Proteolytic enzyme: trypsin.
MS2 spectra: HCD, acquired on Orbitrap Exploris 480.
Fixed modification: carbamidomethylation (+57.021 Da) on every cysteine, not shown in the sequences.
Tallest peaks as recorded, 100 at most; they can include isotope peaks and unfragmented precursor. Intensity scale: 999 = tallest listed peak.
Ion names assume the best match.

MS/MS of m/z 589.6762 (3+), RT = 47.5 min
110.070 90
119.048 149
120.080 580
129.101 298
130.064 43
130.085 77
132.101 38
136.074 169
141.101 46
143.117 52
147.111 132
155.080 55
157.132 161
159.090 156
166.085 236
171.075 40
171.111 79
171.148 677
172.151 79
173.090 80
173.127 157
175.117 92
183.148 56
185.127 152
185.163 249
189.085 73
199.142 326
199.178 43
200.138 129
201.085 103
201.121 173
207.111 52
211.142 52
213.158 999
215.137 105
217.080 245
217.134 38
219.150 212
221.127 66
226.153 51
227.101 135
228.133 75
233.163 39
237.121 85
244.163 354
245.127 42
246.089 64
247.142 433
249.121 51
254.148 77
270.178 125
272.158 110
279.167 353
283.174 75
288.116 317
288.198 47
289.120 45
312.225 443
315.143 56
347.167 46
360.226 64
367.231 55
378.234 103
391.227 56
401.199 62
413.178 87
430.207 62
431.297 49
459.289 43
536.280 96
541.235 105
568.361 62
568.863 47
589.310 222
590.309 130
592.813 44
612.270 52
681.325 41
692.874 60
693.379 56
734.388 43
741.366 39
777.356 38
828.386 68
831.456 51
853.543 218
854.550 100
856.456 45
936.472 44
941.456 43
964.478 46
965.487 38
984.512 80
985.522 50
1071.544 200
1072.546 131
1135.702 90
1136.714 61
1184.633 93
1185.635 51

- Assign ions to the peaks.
  a2 171.148, imm. F 120.080, y2 244.163, b2 199.142, y1-H2O 129.101, y10 1071.544, y1 147.111, y10 13C 1072.546, b3 270.178, ALS internal 272.158, y10++ 536.280, y11 1184.633, imm. H 110.070, y9 984.512, a2 13C 172.151, y1-NH3 130.085, ALS-H2O internal 254.148, y13++ 692.874, y13++ 13C 693.379, y3 391.227, y2-H2O 226.153, y11 13C 1185.635, y9 13C 985.522, y7 856.456, y11++ 592.813

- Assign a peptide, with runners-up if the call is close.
  VVALSLLSGAHNTLFPK, probability 99%

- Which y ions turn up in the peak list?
  y1, y2, y3, y7, y9, y10, y11 and y13.

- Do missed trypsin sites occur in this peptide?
  Zero.

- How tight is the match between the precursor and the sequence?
  Computed m/z 589.6770, giving -1.3 ppm error.

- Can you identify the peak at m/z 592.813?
  The ion observed at m/z 592.813 is y11++. It represents the last 11 residues (LSGAHNTLFPK), charge 2+.